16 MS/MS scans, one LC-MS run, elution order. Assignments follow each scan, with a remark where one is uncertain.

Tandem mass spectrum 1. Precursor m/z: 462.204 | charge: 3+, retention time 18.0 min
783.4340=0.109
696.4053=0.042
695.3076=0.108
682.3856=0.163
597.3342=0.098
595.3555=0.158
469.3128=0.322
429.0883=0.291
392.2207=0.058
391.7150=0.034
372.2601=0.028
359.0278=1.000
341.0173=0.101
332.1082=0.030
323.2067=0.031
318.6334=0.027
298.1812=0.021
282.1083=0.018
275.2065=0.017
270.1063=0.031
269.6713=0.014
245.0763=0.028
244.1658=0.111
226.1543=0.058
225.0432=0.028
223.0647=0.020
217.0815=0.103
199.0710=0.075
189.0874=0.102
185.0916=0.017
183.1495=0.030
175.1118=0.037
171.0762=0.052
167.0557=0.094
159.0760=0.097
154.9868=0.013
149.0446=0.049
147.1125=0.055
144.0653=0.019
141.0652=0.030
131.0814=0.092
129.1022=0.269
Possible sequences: {"ASEDTTSGS(ph)PPKK": "99%"}
Elemental formula: C53H90N15O26P
Explained intensity: 37%
From protein: Apoptosis inhibitor 5 (API5, Q9BZZ5)
Species: Homo sapiens
Observed mass: 1383.590 Da
Fragment matches:
- 129.1022: y1-18
- 131.0814: a2
- 141.0652: b2-18
- 147.1125: y1
- 159.0760: b2
- 269.6713: y5-98^2
- 270.1063: b3-18
- 275.2065: y2
- 298.1812: y6-98^2
- 323.2067: PPK internal
- 332.1082: SED internal
- 372.2601: y3
- 392.2207: y8-98^2
- 469.3128: y4
- 595.3555: y6-98
- 682.3856: y7-98
- 783.4340: y8-98

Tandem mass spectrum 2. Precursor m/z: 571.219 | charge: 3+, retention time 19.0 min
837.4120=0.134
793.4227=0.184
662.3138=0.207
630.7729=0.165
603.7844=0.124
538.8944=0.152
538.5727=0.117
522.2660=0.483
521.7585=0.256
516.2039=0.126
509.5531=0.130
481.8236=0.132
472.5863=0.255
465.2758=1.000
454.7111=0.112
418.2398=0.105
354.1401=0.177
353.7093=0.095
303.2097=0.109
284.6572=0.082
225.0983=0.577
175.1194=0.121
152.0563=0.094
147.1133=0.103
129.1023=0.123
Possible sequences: {"SHES(ph)PSDTEEDDRK": "55%", "SHESPS(ph)DTEEDDRK": "30%", "SHESPSDT(ph)EEDDRK": "5%"}
These differ only in where the modification sits.
From protein: Forkhead box protein N3 (FOXN3, O00409)
Species: Homo sapiens
Observed mass: 1710.635 Da
Fragment matches (top candidate):
- 129.1023: y1-18
- 147.1133: y1
- 225.0983: b2
- 303.2097: y2
- 354.1401: b3
- 418.2398: y3
- 516.2039: EDDR internal
- 630.7729: y11-98^2
- 662.3138: y5

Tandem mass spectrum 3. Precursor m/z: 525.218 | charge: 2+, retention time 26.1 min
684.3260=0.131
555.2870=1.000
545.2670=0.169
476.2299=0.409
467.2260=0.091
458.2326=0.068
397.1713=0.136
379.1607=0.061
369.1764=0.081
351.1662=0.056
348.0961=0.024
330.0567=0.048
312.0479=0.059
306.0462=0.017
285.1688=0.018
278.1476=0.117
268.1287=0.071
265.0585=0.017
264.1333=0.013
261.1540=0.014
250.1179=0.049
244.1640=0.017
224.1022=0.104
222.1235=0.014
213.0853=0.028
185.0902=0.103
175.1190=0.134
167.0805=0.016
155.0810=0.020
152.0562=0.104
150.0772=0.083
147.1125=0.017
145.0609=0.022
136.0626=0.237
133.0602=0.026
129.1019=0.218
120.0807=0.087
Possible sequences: {"S(ph)PTEPGPER": "95%"}
Elemental formula: C40H65N12O19P
Explained intensity: 55%
From protein: Wee1-like protein kinase (WEE1, P30291)
Species: Homo sapiens
Observed mass: 1048.421 Da
Fragment matches:
- 155.0810: PG internal
- 167.0805: b2-98
- 175.1190: y1
- 265.0585: b2
- 268.1287: b3-98
- 278.1476: y5^2
- 348.0961: b3-18
- 397.1713: b4-98
- 458.2326: y4
- 476.2299: parent-98^2
- 555.2870: y5
- 684.3260: y6

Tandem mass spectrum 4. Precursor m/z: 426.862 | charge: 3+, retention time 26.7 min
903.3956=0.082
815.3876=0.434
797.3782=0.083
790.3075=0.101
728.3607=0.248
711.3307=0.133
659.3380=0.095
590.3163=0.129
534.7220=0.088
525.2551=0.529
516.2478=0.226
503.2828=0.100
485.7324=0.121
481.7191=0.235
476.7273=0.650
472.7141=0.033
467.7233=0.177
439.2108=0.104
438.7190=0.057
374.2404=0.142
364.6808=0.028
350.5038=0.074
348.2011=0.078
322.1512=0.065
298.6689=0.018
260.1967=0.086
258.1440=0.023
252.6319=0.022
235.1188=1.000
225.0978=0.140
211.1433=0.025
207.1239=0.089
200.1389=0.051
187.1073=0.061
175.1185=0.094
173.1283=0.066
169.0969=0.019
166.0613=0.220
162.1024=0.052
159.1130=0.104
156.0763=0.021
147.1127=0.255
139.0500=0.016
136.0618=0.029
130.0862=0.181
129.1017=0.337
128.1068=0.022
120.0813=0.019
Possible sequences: {"LPHS(ph)SSSENIK": "40%", "LPHSS(ph)SSENIK": "40%", "LPHSSS(ph)SENIK": "15%"}
These differ only in where the modification sits.
From protein: Protein phosphatase Slingshot homolog 2 (SSH2, Q76I76)
Species: Homo sapiens
Observed mass: 1277.564 Da
Fragment matches (top candidate):
- 129.1017: y1-18
- 130.0862: y1-17
- 147.1127: y1
- 211.1433: b2
- 252.6319: b5-98^2
- 260.1967: y2
- 348.2011: b3
- 374.2404: y3
- 485.7324: y9-98^2
- 503.2828: y4
- 534.7220: y9^2
- 590.3163: y5
- 659.3380: y6-18

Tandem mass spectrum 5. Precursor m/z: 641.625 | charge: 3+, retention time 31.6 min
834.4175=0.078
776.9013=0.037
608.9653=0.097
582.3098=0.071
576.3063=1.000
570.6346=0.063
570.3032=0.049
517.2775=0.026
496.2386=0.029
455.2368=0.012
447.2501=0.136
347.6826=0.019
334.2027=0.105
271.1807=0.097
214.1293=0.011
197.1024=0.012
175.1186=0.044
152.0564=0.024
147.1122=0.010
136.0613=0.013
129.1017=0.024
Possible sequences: {"GRGPSPAAAS(ph)PEGS(ph)PLRR": "90%"}
Elemental formula: C73H125N27O30P2
Explained intensity: 33%
From protein: GEM-interacting protein (GMIP, Q9P107)
Species: Homo sapiens
Observed mass: 1921.853 Da
Fragment matches:
- 175.1186: y1
- 197.1024: b2-17
- 214.1293: b2
- 271.1807: y4^2
- 334.2027: y6-98^2
- 347.6826: b8^2
- 447.2501: y8-98^2
- 455.2368: b5
- 496.2386: y8^2
- 608.9653: parent-98^3
- 834.4175: b10-98

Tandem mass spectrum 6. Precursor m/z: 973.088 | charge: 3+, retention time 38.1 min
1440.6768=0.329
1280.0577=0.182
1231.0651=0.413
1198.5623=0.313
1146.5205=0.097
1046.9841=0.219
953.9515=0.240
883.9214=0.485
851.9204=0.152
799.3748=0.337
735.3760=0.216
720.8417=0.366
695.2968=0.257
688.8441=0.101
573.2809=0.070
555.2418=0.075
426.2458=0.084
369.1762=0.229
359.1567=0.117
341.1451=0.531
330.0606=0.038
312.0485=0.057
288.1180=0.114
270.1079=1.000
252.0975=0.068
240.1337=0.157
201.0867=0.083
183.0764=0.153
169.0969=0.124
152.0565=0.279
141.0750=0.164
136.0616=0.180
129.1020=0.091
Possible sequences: {"(ac)-SASAPAAEGEGT(ph)PTQPASEKEPEM(ox)PGPR": "90%"}
Elemental formula: C117H186N33O50PS
Explained intensity: 79%
From protein: Protein DEK (DEK, P35659)
Species: Homo sapiens
Observed mass: 2916.242 Da
Fragment matches:
- 169.0969: AP internal
- 183.0764: b2-18
- 201.0867: b2
- 240.1337: APA internal
- 270.1079: b3-18
- 288.1180: b3
- 341.1451: b4-18
- 359.1567: b4
- 369.1762: PAAE internal
- 426.2458: y4
- 555.2418: PAAEGE internal
- 573.2809: y5
- 688.8441: y13-64^2
- 720.8417: y13^2
- 735.3760: y7-64
- 799.3748: y7
- 851.9204: y16-64^2
- 883.9214: y16^2
- 953.9515: y18-98^2
- 1046.9841: y20-98^2
- 1231.0651: y24-98^2
- 1280.0577: y24^2
- 1440.6768: y13

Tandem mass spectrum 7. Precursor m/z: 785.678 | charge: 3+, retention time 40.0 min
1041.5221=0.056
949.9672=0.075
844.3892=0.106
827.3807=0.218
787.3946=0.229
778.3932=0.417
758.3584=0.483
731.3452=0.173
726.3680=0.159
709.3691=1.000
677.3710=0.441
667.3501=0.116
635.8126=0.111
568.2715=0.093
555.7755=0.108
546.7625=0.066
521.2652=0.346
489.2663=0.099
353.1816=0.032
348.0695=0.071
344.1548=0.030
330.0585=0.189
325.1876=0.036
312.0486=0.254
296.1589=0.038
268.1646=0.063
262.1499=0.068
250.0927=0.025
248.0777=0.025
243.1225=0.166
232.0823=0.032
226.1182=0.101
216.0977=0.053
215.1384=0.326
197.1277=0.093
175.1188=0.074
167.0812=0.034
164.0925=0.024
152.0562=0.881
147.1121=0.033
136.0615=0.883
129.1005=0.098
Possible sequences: {"ELAGNTSS(ph)PPLS(ph)PGRPSPM(ox)QR": "65%", "ELAGNTS(ph)SPPLS(ph)PGRPSPM(ox)QR": "15%", "ELAGNT(ph)SSPPLS(ph)PGRPSPM(ox)QR": "10%"}
These differ only in where the modification sits.
From protein: BCL11 transcription factor A (BCL11A, Q9H165)
Species: Homo sapiens
Observed mass: 2354.012 Da
Fragment matches (top candidate):
- 175.1188: y1
- 215.1384: a2
- 296.1589: b3-18
- 344.1548: AGNT internal
- 353.1816: b4-18
- 489.2663: y9-64^2
- 521.2652: y9^2
- 555.7755: y10-98^2
- 568.2715: b6-18
- 667.3501: y6-64
- 709.3691: y13-98^2
- 731.3452: y6
- 758.3584: y13^2
- 1041.5221: y9

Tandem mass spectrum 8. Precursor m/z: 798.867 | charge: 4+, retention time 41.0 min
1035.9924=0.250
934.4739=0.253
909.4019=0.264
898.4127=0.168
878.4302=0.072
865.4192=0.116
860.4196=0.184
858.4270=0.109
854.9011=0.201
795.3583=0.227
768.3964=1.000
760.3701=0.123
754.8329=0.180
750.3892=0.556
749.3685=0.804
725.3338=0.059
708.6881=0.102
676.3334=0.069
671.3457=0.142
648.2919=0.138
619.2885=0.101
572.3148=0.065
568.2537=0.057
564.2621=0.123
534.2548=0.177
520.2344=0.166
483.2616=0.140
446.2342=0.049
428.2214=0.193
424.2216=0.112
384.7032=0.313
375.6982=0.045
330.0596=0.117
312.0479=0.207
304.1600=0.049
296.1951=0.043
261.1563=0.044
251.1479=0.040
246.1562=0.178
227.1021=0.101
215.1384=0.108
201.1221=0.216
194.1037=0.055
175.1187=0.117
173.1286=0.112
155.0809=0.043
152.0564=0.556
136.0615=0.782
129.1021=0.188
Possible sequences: {"ISLTSLHSASSNTSLSGHRGS(ph)PS(ph)PPQAEAR": "80%", "other": "20%"}
Observed mass: 3191.439 Da
Fragment matches:
- 173.1286: a2
- 175.1187: y1
- 201.1221: b2
- 246.1562: y2
- 296.1951: b3-18
- 375.6982: y7-18^2
- 384.7032: y7^2
- 428.2214: y4-18
- 446.2342: y4
- 671.3457: y6
- 750.3892: b15^2
- 754.8329: y14-98^2
- 768.3964: y7
- 854.9011: y16-98^2
- 898.4127: y17-98^2
- 934.4739: y9-98

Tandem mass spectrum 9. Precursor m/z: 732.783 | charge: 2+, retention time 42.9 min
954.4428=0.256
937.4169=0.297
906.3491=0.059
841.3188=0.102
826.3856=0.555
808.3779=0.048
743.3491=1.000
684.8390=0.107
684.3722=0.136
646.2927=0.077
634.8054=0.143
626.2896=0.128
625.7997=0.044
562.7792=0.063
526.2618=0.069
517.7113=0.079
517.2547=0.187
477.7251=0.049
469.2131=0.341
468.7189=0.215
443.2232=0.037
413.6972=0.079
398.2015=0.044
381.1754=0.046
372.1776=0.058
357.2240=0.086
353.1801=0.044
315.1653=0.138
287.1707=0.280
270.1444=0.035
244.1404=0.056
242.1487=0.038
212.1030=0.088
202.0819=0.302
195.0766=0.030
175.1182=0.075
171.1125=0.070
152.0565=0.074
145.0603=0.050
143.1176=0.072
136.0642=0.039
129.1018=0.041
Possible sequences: {"SGGLQT(ph)PEC(cam)LS(ph)R": "99%"}
Elemental formula: C52H91N17O26P2S
Explained intensity: 44%
From protein: Forkhead box protein K1 (FOXK1, P85037)
Species: Homo sapiens
Observed mass: 1463.551 Da
Fragment matches:
- 145.0603: b2
- 175.1182: y1
- 202.0819: b3
- 244.1404: y2-98
- 287.1707: a4
- 315.1653: b4
- 357.2240: y3-98
- 372.1776: y6-98^2
- 443.2232: b5
- 517.2547: y4-98
- 526.2618: b6-98
- 646.2927: y5-98
- 743.3491: y6-98
- 841.3188: y6

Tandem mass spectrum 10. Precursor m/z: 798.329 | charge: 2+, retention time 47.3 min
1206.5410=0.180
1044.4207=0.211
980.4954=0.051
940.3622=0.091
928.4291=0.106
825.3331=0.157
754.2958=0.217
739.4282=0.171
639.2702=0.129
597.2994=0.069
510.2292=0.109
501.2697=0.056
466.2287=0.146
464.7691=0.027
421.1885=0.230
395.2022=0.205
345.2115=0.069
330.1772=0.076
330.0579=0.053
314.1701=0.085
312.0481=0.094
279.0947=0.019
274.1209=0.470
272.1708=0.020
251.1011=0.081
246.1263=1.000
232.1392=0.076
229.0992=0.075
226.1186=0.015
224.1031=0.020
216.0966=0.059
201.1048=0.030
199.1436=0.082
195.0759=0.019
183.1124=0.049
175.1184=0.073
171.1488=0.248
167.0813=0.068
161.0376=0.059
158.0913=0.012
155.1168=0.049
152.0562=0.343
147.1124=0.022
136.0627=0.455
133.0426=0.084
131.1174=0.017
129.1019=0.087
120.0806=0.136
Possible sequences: {"C(cam)IFMSETQSS(ph)PTK": "75%", "C(cam)IFMSETQS(ph)SPTK": "20%"}
These differ only in where the modification sits.
From protein: E3 SUMO-protein ligase PIAS2 (PIAS2, O75928)
Species: Homo sapiens
Observed mass: 1594.643 Da
Fragment matches (top candidate):
- 120.0806: immonium F
- 129.1019: y1-18
- 133.0426: a1
- 147.1124: y1
- 216.0966: QS internal
- 246.1263: a2
- 274.1209: b2
- 345.2115: y3
- 421.1885: b3
- 501.2697: y5-98
- 940.3622: y8-17
- 1044.4207: y9

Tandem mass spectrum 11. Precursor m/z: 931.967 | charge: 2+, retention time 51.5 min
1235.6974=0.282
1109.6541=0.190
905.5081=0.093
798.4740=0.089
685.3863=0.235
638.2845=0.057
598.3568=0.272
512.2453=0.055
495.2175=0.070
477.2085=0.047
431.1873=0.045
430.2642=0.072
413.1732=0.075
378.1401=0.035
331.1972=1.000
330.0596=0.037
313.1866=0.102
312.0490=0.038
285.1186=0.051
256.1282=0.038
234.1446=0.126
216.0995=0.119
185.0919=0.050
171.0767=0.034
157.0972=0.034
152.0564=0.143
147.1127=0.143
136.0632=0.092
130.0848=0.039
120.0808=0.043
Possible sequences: {"GGTSQVGS(ph)PTLLSPAVPSK": "98%"}
Elemental formula: C77H132N21O30P
Explained intensity: 81%
From protein: Structure-specific endonuclease subunit SLX4 (SLX4, Q8IY92)
Species: Homo sapiens
Observed mass: 1861.919 Da
Fragment matches:
- 130.0848: y1-17
- 147.1127: y1
- 157.0972: VG internal
- 185.0919: SP internal
- 216.0995: b3
- 234.1446: y2
- 256.1282: SPA internal
- 285.1186: b4-18
- 313.1866: y3-18
- 331.1972: y3
- 413.1732: b5-18
- 430.2642: y4
- 431.1873: b5
- 512.2453: b6-18
- 598.3568: y6
- 685.3863: y7
- 798.4740: y8
- 1109.6541: y11
- 1235.6974: y13-98

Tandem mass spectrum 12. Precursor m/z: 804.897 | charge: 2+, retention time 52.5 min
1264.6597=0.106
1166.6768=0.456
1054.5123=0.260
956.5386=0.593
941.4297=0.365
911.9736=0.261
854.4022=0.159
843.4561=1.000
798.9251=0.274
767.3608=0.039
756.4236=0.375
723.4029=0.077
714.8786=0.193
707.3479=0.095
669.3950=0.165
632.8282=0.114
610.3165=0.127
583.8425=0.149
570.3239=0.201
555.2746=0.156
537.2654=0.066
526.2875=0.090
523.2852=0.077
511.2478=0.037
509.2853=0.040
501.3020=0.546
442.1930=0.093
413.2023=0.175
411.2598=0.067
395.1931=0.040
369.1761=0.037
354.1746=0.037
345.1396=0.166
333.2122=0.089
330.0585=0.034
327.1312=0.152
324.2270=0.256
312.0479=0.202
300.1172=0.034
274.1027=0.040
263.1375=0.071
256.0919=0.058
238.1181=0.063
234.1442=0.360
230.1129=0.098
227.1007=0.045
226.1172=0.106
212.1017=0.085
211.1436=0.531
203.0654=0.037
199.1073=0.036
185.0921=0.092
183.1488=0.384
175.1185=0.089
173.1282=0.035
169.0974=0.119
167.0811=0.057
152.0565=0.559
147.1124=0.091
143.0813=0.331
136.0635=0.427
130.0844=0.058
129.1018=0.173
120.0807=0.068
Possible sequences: {"AASDPLLSSVS(ph)PAVSK": "99%"}
Elemental formula: C66H114N17O27P
Explained intensity: 71%
From protein: Transcription factor E3 (TFE3, P19532)
Species: Homo sapiens
Observed mass: 1607.779 Da
Fragment matches:
- 129.1018: y1-18
- 130.0844: y1-17
- 143.0813: b2
- 147.1124: y1
- 169.0974: PA internal
- 183.1488: PL-28 internal
- 203.0654: SD internal
- 211.1436: PL internal
- 212.1017: b3-18
- 230.1129: b3
- 234.1442: y2
- 256.0919: ASD-18 internal
- 274.1027: ASD internal
- 300.1172: SDP internal
- 324.2270: PLL internal
- 327.1312: b4-18
- 333.2122: y3
- 345.1396: b4
- 411.2598: PLLS internal
- 413.2023: SDPL internal
- 442.1930: b5
- 501.3020: y5
- 537.2654: b6-18
- 555.2746: b6
- 570.3239: y6-98
- 583.8425: y12-98^2
- 632.8282: y12^2
- 669.3950: y7-98
- 756.4236: y8-98
- 767.3608: y7
- 843.4561: y9-98
- 854.4022: y8
- 941.4297: y9
- 956.5386: y10-98
- 1054.5123: y10
- 1166.6768: y12-98
- 1264.6597: y12

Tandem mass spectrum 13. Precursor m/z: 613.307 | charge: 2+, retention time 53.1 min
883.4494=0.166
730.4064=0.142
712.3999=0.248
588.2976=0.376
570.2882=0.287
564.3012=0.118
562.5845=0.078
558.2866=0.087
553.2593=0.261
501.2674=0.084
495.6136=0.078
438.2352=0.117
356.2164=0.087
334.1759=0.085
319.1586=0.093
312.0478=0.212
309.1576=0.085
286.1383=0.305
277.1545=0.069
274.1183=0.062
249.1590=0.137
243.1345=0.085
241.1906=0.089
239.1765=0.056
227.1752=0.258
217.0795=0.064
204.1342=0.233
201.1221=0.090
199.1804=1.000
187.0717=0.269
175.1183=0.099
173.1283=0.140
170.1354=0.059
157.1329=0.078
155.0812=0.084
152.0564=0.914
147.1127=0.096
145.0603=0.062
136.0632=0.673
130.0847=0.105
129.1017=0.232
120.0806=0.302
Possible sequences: {"LLEAISS(ph)LDGK": "85%", "LLEAIS(ph)SLDGK": "15%"}
These differ only in where the modification sits.
Elemental formula: C50H89N12O21P
Explained intensity: 35%
From protein: U3 small nucleolar RNA-associated protein 14 homolog A (UTP14A, Q9BVJ6)
Species: Homo sapiens
Observed mass: 1224.599 Da
Fragment matches (top candidate):
- 129.1017: y1-18
- 130.0847: y1-17
- 147.1127: y1
- 199.1804: a2
- 204.1342: y2
- 227.1752: b2
- 286.1383: LDG internal
- 319.1586: y3
- 356.2164: b3
- 501.2674: y5-98
- 588.2976: y6-98

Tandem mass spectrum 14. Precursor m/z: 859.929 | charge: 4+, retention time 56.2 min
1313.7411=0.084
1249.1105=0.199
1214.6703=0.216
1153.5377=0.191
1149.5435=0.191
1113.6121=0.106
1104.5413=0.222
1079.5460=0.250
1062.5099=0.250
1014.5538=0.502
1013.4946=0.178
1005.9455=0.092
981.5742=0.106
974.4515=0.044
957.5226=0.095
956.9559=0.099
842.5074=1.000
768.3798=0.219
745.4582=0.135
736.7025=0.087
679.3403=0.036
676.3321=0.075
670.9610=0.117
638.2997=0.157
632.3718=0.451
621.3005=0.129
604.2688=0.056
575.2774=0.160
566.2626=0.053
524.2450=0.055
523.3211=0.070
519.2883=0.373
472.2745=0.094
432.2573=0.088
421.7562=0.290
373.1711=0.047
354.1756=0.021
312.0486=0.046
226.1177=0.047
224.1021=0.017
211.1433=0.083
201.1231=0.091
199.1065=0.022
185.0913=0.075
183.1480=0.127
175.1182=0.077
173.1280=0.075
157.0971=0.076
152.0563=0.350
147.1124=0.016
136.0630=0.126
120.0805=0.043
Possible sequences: {"SPGC(cam)RPLPS(ph)AGSPTPTTHEIVTVGDPLLSSGLR": "65%", "SPGC(cam)RPLPSAGS(ph)PTPTTHEIVTVGDPLLSSGLR": "30%"}
These differ only in where the modification sits.
From protein: Histone-lysine N-methyltransferase 2A (KMT2A, Q03164)
Species: Homo sapiens
Observed mass: 3435.687 Da
Fragment matches (top candidate):
- 157.0971: a2
- 173.1280: VT-28 internal
- 175.1182: y1
- 183.1480: PL-28 internal
- 185.0913: b2
- 199.1065: PT internal
- 201.1231: VT internal
- 211.1433: PL internal
- 224.1021: b3-18
- 373.1711: TVGD internal
- 421.7562: y8^2
- 432.2573: y4
- 519.2883: y5
- 575.2774: b12-98^2
- 632.3718: y6
- 670.9610: b19^3
- 679.3403: PTTHEI internal
- 745.4582: y7
- 768.3798: b7
- 842.5074: y8
- 956.9559: b19-98^2
- 957.5226: y9
- 1005.9455: b19^2
- 1013.4946: b20-98^2
- 1014.5538: y10
- 1062.5099: b11-98
- 1113.6121: y11
- 1149.5435: b12-98
- 1153.5377: b22-18^2
- 1214.6703: y12
- 1249.1105: b25-98^2
- 1313.7411: y13

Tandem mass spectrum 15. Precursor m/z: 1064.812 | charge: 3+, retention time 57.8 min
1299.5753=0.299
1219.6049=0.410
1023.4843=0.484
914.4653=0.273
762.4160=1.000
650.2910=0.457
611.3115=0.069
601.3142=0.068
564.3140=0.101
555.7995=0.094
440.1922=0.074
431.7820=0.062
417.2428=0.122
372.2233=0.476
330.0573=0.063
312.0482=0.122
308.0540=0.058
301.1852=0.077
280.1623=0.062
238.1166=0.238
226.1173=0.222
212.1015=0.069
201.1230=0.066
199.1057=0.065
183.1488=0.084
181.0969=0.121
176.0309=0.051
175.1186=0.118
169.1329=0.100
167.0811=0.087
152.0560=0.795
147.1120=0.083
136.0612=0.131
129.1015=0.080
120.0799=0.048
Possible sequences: {"VSGTLDT(ph)PEKTVDSQGPT(ph)PVC(cam)TPTFLER": "10%", "VSGTLDT(ph)PEKTVDS(ph)QGPTPVC(cam)TPTFLER": "5%", "VS(ph)GTLDT(ph)PEKTVDSQGPTPVC(cam)TPTFLER": "5%", "VS(ph)GTLDTPEKTVDSQGPT(ph)PVC(cam)TPTFLER": "5%", "other": "75%"}
These differ only in where the modification sits.
Observed mass: 3191.414 Da
Fragment matches (top candidate):
- 120.0799: immonium F
- 175.1186: y1
- 226.1173: b3-18
- 417.2428: y3
- 564.3140: y4
- 601.3142: y10-18^2
- 762.4160: y6
- 1023.4843: y8
- 1219.6049: y10

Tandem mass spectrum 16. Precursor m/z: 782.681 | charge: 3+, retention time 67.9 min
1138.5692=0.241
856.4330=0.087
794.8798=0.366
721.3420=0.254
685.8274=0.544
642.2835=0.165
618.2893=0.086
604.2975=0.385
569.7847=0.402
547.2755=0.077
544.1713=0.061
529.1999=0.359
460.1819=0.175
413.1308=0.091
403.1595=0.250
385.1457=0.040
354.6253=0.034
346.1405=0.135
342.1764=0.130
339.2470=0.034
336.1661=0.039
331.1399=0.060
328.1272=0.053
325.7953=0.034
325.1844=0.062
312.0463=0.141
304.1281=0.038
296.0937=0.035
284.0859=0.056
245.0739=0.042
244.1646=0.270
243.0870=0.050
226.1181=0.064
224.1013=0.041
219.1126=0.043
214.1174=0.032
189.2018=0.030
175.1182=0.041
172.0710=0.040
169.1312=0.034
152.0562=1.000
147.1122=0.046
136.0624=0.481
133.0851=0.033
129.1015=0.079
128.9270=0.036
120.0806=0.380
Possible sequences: {"(pyro)-QSFGGSLFAYS(ph)PGGAHGMLSSPK": "99%"}
Elemental formula: C102H149N26O34PS
Explained intensity: 60%
From protein: AT-rich interactive domain-containing protein 3A (ARID3A, Q99856)
Species: Homo sapiens
Observed mass: 2345.021 Da
Fragment matches:
- 120.0806: immonium F
- 129.1015: y1-18
- 147.1122: y1
- 219.1126: FA internal
- 244.1646: y2
- 328.1272: b3-18
- 346.1405: b3
- 385.1457: b4-18
- 403.1595: b4
- 460.1819: b5
- 529.1999: b6-18
- 569.7847: y12^2
- 604.2975: y13-98^2
- 642.2835: b7-18
- 685.8274: y14-98^2
- 721.3420: y15-98^2
- 794.8798: y16-98^2
- 856.4330: y8
- 1138.5692: y12

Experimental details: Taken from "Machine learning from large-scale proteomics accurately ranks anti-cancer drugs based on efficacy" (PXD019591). Taxonomy: Homo sapiens. The sample: material: cancer cell line. The digest was prepared with trypsin. These spectra were measured on Q Exactive Plus.